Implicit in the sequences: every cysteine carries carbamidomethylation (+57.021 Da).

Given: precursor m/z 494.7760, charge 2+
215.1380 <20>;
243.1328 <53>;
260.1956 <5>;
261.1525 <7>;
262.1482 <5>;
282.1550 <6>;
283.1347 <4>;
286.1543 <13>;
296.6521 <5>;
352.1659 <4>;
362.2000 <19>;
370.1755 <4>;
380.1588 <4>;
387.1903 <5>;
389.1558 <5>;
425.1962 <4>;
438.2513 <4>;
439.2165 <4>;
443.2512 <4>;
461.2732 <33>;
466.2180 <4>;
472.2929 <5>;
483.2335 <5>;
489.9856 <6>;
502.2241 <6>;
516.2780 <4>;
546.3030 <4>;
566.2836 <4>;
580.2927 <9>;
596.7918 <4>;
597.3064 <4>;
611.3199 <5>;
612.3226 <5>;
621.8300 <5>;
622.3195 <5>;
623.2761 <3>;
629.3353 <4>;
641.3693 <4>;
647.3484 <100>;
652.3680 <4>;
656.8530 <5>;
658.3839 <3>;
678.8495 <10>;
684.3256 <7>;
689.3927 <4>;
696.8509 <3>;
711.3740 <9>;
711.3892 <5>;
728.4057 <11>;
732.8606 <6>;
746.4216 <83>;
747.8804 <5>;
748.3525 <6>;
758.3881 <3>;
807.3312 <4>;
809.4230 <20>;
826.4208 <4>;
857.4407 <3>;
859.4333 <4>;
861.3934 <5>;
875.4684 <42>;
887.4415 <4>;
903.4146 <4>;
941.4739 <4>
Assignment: IEVWVTNK (prob. 0.50); LEVWVTNK (prob. 0.50)
These differ only by I and L, which have the same mass.
Observed mass: 987.537 Da
Marked peaks, assuming the first: y5 = 647.35 | y6 = 746.42 | b2 = 243.13 | y7 = 875.47 | y4 = 461.27 | a2 = 215.14 | y3 = 362.20 | int. VW = 286.15 | b6 = 728.41 | y2 = 261.15 | y5-H2O = 629.34 | y7-H2O = 857.44

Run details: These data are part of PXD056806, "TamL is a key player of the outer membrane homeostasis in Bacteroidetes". Sample organism: Flavobacterium johnsoniae. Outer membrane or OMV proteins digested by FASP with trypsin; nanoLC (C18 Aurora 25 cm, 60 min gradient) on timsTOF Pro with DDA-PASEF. Sample conditions: medium: CYE medium. The enzyme used for digestion was trypsin. Instrument used: timsTOF Pro.